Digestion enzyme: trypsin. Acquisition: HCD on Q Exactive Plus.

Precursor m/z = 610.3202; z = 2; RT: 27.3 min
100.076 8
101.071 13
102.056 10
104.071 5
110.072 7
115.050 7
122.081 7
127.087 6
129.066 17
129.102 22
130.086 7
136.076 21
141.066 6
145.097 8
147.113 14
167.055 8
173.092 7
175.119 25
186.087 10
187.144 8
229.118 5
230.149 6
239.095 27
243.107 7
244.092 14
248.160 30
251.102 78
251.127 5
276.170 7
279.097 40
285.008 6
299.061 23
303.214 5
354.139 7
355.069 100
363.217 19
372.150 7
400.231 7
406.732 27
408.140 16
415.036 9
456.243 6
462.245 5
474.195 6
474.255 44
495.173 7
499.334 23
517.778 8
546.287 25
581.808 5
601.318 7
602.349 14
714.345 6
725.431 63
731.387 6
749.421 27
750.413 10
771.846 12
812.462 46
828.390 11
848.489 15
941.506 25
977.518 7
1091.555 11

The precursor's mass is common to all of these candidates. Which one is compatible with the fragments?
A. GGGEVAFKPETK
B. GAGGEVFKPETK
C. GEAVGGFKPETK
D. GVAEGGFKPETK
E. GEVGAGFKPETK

The answer is B, GAGGEVFKPETK. In terms of matched b and y ions, the counts are 7 for A, 14 for B, 6 for C, 6 for D and 6 for E.

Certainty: 99%
What each peak is: 101.07 a2 | 102.06 Imm-E | 129.07 b2 | 129.10 y1-18 | 130.09 y1-17 | 147.11 y1 | 186.09 b3 | 230.15 y2-18 | 243.11 b4 | 244.09 internal GGE | 248.16 y2 | 354.14 b5-18 | 372.15 b5 | 456.24 y4-18 | 474.26 y4 | 517.78 y9^2 | 546.29 y10^2 | 581.81 y11^2 | 601.32 prec-18^2 | 602.35 y5 | 749.42 y6 | 848.49 y7 | 977.52 y8